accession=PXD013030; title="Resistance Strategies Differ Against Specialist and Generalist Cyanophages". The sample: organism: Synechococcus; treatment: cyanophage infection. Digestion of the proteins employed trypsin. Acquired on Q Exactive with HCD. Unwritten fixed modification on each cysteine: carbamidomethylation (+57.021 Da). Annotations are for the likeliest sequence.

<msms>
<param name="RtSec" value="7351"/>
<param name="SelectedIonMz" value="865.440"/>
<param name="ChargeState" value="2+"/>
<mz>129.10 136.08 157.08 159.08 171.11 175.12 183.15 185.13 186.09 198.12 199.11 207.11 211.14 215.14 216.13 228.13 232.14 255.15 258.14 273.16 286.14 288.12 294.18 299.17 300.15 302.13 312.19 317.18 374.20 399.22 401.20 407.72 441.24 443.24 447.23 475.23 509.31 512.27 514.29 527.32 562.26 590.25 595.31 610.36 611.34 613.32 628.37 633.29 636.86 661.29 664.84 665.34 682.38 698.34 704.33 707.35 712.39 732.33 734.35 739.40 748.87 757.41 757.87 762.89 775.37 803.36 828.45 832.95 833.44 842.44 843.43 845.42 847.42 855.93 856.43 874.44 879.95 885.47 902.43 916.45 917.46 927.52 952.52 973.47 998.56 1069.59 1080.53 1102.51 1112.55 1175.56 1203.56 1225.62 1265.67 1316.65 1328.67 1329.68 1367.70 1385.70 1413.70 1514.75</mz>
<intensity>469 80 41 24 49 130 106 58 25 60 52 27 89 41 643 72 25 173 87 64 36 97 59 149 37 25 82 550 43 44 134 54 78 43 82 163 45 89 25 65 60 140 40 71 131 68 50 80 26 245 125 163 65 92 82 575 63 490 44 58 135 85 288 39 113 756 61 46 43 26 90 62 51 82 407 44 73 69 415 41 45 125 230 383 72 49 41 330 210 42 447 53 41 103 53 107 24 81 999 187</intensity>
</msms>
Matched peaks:
m/z 171.11: internal-AV
m/z 175.12: y1
m/z 183.15: internal-PL-CO
m/z 186.09: internal-QG
m/z 198.12: b2-H2O
m/z 199.11: b2-NH3
m/z 211.14: internal-PL
m/z 215.14: internal-LT
m/z 216.13: b2
m/z 232.14: y2
m/z 294.18: internal-TPL-H2O
m/z 299.17: b3-H2O
m/z 300.15: b3-NH3
m/z 302.13: internal-TEA
m/z 312.19: internal-TPL
m/z 317.18: b3
m/z 401.20: internal-TEAV
m/z 441.24: internal-PLTE
m/z 475.23: y4
m/z 509.31: b5-H2O
m/z 512.27: internal-PLTEA
m/z 527.32: b5
m/z 590.25: y5
m/z 610.36: b6-H2O
m/z 611.34: b6-NH3
m/z 628.37: b6
m/z 661.29: y6
m/z 698.34: y14-H2O++
m/z 707.35: y14++
m/z 732.33: y7
m/z 739.40: b7-H2O
m/z 748.87: y15-H2O++
m/z 757.41: b7
m/z 757.87: y15++
m/z 803.36: y8
m/z 828.45: b8
m/z 856.43: prec-H2O++
m/z 902.43: y9
m/z 927.52: b9
m/z 973.47: y10
m/z 1069.59: b11
m/z 1102.51: y11
m/z 1203.56: y12
m/z 1316.65: y13
m/z 1413.70: y14
m/z 1514.75: y15
Match: SKTPLTEAVAAADS(fo)QGR
ID confidence: 0.85
Other possibilities: something unlisted [0.15]
Chemical formula: C71H120N22O28
Bond coverage: 14 of 16
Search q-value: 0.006
Residues the ladder does not order: S1-K2, S14-Q15